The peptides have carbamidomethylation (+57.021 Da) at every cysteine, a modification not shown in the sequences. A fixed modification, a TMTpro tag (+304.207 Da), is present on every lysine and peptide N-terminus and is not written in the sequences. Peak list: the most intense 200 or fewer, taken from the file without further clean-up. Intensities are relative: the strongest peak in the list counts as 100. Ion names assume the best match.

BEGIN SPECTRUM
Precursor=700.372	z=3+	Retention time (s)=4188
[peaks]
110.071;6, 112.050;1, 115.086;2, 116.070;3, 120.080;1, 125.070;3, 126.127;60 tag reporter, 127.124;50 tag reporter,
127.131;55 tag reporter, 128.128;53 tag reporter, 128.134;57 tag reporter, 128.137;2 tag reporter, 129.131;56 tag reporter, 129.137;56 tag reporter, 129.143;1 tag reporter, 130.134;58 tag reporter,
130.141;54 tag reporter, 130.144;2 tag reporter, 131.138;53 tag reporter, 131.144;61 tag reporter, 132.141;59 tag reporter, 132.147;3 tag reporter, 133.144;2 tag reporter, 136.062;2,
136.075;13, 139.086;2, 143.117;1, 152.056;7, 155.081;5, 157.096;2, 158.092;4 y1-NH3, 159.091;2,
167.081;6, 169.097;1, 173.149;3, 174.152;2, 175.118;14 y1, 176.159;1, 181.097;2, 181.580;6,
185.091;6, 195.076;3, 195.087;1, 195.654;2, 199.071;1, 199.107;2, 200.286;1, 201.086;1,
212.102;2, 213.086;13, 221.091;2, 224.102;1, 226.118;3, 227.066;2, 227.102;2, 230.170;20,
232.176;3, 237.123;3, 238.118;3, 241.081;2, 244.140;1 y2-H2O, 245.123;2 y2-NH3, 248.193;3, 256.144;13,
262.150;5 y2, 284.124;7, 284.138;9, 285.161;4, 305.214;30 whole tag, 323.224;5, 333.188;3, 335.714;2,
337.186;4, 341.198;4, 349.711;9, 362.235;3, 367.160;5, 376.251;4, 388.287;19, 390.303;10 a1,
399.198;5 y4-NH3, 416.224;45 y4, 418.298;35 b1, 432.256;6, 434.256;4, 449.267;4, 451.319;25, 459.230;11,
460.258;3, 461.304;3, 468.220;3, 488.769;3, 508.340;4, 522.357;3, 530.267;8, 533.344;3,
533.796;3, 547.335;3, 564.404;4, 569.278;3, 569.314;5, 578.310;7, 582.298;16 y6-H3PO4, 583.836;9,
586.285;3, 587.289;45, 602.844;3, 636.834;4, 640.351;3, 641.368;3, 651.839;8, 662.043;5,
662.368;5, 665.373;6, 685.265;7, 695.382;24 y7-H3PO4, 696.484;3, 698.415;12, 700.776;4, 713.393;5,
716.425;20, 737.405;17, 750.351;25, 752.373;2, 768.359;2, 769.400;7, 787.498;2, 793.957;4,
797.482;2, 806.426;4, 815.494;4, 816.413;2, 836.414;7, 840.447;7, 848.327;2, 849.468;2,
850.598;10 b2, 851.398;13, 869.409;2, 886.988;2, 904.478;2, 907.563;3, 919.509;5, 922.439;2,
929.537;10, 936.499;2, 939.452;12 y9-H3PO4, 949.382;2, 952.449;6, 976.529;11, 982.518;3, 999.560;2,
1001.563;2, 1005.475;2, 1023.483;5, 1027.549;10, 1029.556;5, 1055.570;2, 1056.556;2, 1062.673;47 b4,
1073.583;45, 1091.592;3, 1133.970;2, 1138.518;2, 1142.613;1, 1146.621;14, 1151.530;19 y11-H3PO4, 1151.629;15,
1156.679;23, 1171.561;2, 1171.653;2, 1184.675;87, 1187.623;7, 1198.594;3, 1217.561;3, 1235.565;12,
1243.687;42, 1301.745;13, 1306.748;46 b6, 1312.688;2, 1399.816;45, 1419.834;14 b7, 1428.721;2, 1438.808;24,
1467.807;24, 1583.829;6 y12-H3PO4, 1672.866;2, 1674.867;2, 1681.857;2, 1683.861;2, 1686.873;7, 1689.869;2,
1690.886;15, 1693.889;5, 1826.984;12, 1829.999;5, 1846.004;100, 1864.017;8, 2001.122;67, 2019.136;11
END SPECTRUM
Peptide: IKPDEDLPS(ph)PGSR
Probability correct: 99%
Monoisotopic mass: 2098.0957 Da
Intensity explained: 44%
Protein: Transcriptional activator GLI3 (Gli3, Q61602)
Taxon: Mus musculus
Measured neutral mass: 2098.094 Da

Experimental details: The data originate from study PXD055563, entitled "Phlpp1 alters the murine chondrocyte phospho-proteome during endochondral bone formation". Origin (species): Mus musculus. The peptides result from digestion with trypsin. Spectrometer: Orbitrap Fusion Lumos.